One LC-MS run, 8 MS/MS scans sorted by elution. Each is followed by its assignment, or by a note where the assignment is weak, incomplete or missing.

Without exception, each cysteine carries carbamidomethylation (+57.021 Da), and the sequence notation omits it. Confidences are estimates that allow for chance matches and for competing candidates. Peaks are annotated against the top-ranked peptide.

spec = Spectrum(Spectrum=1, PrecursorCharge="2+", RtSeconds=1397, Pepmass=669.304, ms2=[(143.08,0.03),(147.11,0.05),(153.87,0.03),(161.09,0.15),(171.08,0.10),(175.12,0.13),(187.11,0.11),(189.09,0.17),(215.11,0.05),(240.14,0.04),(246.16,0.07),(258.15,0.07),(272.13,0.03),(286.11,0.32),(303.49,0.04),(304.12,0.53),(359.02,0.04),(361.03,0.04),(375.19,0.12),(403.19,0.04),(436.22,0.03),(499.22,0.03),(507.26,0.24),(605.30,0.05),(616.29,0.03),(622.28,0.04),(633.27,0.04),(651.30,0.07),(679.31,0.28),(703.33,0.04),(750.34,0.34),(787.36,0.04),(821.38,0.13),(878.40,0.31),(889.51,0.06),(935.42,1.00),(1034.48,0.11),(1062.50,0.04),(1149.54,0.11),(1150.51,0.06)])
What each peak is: 143.08: int(AA) | 161.09: a2 | 171.08: b2-18 | 175.12: y1 | 187.11: int(DV-28) | 189.09: b2 | 215.11: int(DV) | 286.11: b3-18 | 304.12: b3 | 375.19: a4 | 403.19: b4 | 436.22: y4 | 499.22: b6-18 | 507.26: y5 | 622.28: y6 | 679.31: y7 | 750.34: y8 | 821.38: y9 | 878.40: y10 | 935.42: y11 | 1034.48: y12
Candidate: TSDVGGAAGDASSSR (firm)

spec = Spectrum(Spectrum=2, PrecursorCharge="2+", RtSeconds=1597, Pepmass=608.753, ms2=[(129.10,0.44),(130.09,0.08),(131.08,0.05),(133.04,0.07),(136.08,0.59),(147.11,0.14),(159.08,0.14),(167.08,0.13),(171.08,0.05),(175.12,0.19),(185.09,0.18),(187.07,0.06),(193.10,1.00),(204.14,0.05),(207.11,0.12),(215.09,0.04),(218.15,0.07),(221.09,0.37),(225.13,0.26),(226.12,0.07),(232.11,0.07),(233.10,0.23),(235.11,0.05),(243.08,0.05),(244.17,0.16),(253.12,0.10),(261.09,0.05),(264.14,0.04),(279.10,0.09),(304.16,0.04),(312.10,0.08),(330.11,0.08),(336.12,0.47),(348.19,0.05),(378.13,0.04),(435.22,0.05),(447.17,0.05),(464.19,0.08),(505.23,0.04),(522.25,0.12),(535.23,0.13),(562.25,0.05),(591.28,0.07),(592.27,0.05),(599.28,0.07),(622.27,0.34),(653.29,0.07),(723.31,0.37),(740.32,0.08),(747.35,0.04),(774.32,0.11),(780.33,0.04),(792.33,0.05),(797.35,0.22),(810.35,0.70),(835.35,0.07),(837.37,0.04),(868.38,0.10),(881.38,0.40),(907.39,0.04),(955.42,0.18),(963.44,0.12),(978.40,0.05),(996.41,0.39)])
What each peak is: 131.08: int(AS-28) | 133.04: immonium C(cam) | 136.08: immonium Y | 159.08: int(AS) | 175.12: y1 | 187.07: int(DA) | 193.10: a2 | 221.09: b2 | 279.10: int(YD) | 304.16: y2 | 336.12: b3 | 447.17: y3-17 | 464.19: y3 | 535.23: y4 | 622.27: y5 | 723.31: y6 | 792.33: y7-18 | 810.35: y7 | 881.38: y8 | 978.40: y9-18 | 996.41: y9
Candidate: GYDASTSACER (firm)

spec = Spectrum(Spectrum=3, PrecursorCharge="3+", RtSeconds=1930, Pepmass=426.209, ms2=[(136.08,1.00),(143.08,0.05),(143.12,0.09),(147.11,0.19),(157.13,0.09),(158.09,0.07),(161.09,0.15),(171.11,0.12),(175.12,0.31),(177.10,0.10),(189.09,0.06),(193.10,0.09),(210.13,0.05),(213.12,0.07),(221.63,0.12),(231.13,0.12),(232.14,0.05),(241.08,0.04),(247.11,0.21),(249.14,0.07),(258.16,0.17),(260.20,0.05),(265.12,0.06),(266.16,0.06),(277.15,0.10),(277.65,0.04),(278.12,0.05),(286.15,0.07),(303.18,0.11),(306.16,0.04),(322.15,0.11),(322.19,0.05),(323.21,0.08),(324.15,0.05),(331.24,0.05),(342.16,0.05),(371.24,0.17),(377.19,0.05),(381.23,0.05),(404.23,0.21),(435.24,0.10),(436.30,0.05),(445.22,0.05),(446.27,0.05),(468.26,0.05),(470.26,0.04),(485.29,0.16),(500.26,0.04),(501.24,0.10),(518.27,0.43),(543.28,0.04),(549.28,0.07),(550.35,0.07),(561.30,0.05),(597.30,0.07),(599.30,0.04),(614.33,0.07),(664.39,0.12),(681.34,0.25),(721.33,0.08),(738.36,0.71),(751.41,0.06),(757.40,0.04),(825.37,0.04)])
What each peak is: 158.09: y1-17 | 175.12: y1 | 249.14: b2-17 | 258.16: y2-64 | 266.16: b2 | 306.16: b3-17 | 371.24: y3-64 | 435.24: y3 | 470.26: b4 | 485.29: y4-64 | 549.28: y4 | 599.30: b5 | 614.33: y5-64
Candidate: KHGFEENLM(ox)R (good)

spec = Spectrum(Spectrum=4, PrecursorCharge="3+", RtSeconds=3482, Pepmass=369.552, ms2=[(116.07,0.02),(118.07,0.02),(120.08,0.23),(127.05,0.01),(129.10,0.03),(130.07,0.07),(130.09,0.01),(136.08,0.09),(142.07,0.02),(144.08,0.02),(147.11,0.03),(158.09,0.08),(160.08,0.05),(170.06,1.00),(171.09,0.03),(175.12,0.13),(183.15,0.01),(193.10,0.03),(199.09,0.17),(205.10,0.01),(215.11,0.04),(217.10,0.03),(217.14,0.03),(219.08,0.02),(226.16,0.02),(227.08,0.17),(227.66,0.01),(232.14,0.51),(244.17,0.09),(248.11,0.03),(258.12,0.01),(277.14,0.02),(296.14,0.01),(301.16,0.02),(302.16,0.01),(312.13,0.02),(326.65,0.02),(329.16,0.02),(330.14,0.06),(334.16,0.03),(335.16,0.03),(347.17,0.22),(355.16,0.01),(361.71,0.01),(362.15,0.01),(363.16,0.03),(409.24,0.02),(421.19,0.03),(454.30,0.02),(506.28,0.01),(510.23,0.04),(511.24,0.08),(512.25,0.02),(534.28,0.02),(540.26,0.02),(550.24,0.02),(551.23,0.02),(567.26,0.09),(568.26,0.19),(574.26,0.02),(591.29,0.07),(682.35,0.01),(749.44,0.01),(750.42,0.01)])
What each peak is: 120.08: immonium F | 129.10: y1-18 | 130.09: y1-17 | 147.11: y1 | 183.15: a2 | 226.16: y2-18 | 227.66: y4^2+ | 244.17: y2 | 454.30: y4 | 749.44: y7
Candidate: IPFTGHPIPK (good)

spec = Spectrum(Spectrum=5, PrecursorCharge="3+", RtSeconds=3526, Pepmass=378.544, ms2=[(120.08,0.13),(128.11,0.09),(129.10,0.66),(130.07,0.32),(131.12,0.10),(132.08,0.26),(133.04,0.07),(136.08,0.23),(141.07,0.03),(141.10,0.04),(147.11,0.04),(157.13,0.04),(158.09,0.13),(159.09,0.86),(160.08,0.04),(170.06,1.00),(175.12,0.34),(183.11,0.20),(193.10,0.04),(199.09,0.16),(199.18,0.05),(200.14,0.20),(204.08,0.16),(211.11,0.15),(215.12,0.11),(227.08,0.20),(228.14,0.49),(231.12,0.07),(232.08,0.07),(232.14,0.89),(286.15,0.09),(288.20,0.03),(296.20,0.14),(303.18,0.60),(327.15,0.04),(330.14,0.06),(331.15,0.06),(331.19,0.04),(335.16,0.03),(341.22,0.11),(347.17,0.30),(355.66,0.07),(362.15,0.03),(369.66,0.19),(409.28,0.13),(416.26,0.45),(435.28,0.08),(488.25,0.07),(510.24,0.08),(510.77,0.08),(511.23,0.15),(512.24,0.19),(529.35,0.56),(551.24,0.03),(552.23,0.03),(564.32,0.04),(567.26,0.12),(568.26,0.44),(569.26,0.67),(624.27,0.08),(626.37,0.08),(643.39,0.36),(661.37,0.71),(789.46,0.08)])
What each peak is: 120.08: immonium F | 133.04: immonium C(cam) | 158.09: y1-17 | 175.12: y1 | 288.20: y2 | 327.15: b3-18 | 331.19: y5^2+ | 435.28: y3 | 510.77: y8^2+ | 564.32: y4 | 661.37: y5 | 789.46: y6
Candidate: LCAKPEFLR (good)

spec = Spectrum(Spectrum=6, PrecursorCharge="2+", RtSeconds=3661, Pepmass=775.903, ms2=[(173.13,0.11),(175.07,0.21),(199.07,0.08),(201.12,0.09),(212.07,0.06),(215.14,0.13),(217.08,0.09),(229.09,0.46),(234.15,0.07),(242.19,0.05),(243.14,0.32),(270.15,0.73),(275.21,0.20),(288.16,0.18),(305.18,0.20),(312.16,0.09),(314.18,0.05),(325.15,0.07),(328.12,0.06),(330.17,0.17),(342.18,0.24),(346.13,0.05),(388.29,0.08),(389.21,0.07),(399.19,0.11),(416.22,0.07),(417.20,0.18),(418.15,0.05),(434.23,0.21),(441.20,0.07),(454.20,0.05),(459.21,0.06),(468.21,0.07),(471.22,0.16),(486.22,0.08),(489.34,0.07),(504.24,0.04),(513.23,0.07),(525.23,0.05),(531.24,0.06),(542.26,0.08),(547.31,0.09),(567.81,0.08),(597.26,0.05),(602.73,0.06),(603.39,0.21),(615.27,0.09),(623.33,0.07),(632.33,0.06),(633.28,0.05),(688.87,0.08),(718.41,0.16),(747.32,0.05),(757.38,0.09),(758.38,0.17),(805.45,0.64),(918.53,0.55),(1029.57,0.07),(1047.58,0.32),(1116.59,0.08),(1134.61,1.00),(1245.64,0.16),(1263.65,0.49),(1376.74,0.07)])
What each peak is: 173.13: int(SL-28) | 175.07: b2 | 199.07: int(ES-18) | 201.12: int(SL) | 215.14: int(TL) | 217.08: int(ES) | 242.19: int(LK) | 243.14: int(LE) | 270.15: b3-18 | 275.21: y2 | 288.16: b3 | 312.16: int(SLE-18) | 328.12: int(ESE-18) | 330.17: int(SLE) | 346.13: int(ESE) | 388.29: y3 | 389.21: a4 | 399.19: b4-18 | 417.20: b4 | 459.21: int(LESE) | 486.22: b5-18 | 489.34: y4 | 504.24: b5 | 567.81: y10^2+ | 603.39: y5 | 615.27: b6-18 | 623.33: y11-18^2+ | 632.33: y11^2+ | 633.28: b6 | 688.87: y12^2+ | 718.41: y6 | 805.45: y7 | 918.53: y8 | 1029.57: y9-18 | 1047.58: y9 | 1116.59: y10-18 | 1134.61: y10 | 1245.64: y11-18 | 1263.65: y11 | 1376.74: y12
Candidate: SSLESELSDNTLKK (firm)

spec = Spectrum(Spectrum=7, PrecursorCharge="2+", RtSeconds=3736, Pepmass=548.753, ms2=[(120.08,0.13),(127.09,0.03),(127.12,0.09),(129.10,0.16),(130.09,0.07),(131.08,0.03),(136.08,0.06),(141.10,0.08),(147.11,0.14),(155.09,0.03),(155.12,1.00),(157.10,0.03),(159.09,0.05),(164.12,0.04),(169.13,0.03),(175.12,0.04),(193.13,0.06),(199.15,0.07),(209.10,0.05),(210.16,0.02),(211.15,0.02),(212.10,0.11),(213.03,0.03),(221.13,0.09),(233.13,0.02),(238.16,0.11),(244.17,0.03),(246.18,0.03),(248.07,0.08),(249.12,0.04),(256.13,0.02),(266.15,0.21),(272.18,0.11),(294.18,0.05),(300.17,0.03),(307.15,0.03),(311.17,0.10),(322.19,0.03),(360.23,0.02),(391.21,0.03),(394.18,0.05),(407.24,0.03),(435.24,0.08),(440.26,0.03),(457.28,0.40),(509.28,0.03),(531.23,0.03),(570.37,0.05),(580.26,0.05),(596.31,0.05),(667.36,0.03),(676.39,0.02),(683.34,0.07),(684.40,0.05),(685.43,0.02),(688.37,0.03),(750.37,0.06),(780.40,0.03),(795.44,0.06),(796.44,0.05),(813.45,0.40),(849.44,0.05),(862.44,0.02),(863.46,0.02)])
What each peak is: 129.10: y1-18 | 130.09: y1-17 | 147.11: y1 | 159.09: immonium W | 248.07: b2 | 307.15: y2 | 394.18: y3 | 580.26: y4 | 750.37: y6 | 849.44: y7
Candidate: SCVGIWSCK (good)

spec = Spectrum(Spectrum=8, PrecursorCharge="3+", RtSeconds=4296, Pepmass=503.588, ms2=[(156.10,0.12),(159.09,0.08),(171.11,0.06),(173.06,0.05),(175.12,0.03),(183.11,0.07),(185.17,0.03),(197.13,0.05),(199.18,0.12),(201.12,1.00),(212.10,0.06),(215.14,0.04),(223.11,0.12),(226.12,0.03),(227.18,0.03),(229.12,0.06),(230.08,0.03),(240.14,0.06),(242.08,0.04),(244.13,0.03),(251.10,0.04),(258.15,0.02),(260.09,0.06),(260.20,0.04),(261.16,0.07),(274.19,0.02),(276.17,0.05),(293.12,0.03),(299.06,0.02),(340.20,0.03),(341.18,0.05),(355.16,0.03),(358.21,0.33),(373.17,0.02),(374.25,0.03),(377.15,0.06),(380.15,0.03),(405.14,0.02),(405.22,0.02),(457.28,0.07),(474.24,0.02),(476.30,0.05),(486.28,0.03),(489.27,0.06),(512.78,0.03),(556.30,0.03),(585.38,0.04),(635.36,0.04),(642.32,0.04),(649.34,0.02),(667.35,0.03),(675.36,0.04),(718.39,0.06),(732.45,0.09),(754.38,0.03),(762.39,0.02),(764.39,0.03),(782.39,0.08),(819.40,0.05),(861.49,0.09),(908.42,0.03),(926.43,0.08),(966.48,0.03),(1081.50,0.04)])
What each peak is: 159.09: immonium W | 171.11: b2 | 260.20: y2 | 374.25: y3 | 489.27: y4 | 675.36: y5 | 762.39: y6 | 819.40: y7 | 966.48: y8 | 1081.50: y9
Candidate: AVEKDFGSWDNIK (tentative); else AVEKDFGSWDNLK (tentative)

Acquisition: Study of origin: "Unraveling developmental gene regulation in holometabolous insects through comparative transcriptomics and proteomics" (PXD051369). Sample source (organism): Bombyx mori. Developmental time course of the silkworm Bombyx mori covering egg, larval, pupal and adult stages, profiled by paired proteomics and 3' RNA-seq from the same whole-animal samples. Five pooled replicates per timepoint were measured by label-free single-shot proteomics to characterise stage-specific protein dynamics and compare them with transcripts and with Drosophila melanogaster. Experimental condition: material: whole animal; time: egg, freshly laid (white); stage: egg. Proteolytic enzyme: trypsin. These are HCD spectra acquired on Orbitrap Exploris 480.